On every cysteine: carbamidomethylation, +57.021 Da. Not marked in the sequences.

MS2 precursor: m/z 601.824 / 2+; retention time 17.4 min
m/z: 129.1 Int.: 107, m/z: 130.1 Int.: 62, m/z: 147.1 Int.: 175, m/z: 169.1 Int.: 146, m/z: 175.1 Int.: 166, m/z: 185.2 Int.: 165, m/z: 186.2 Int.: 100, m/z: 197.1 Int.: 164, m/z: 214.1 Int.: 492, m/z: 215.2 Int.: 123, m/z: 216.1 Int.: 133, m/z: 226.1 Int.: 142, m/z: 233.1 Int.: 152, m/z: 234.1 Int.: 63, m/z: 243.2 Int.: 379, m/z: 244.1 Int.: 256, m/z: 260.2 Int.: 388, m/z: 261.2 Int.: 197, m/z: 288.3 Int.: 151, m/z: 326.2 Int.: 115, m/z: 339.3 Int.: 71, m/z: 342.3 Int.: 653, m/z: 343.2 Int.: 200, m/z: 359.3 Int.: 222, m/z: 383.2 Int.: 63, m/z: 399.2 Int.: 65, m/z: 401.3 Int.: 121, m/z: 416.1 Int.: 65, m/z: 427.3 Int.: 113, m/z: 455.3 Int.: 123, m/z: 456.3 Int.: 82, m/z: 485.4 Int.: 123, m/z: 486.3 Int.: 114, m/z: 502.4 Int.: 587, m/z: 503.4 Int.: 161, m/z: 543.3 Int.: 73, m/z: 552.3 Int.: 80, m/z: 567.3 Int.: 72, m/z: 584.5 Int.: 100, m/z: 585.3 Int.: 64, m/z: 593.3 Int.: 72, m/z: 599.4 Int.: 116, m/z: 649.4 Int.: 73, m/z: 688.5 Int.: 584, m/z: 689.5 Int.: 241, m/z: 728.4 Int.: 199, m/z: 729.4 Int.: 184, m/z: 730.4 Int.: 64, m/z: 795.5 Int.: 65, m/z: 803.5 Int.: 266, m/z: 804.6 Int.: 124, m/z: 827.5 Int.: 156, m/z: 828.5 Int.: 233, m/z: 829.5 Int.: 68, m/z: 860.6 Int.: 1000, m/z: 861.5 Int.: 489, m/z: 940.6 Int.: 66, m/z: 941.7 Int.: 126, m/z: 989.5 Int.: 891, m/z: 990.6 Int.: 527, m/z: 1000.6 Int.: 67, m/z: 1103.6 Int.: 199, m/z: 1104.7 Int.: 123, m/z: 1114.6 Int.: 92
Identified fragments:
- 175.1: y1
- 288.3: y2
- 401.3: y3
- 502.4: y4
- 688.5: y6
- 803.5: y7
- 860.6: y8
- 989.5: y9
- 1103.6: y10
- 552.3: y10++
- 214.1: b2
- 343.2: b3
- 485.4: y4-NH3
- 543.3: y10-H2O++
- 197.1: b2-NH3
- 326.2: b3-NH3
- 383.2: b4-NH3
- 1000.6: a10
- 503.4: y4 13C
- 689.5: y6 13C
- 804.6: y7 13C
- 861.5: y8 13C
- 990.6: y9 13C
- 1104.7: y10 13C
ID: VNEGDSVTILR (confidence 0.99)
PTMs: none
Molecular formula: C50H87N15O19
Calculated monoisotopic mass: 1201.6303 Da
Explained intensity: 55%
Protein: Large ribosomal subunit protein uL24 (rpl24, A9A5I4)

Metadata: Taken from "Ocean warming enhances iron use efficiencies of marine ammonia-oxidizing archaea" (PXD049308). organism=Nitrosopumilus maritimus SCM1. Sample details: strain: SCM1; material: whole cells; medium: trace metal clean medium with 1 mM ammonia. Digestion: trypsin. Spectra from Orbitrap Fusion. Fragment masses are of low resolution, good to about 0.5 m/z.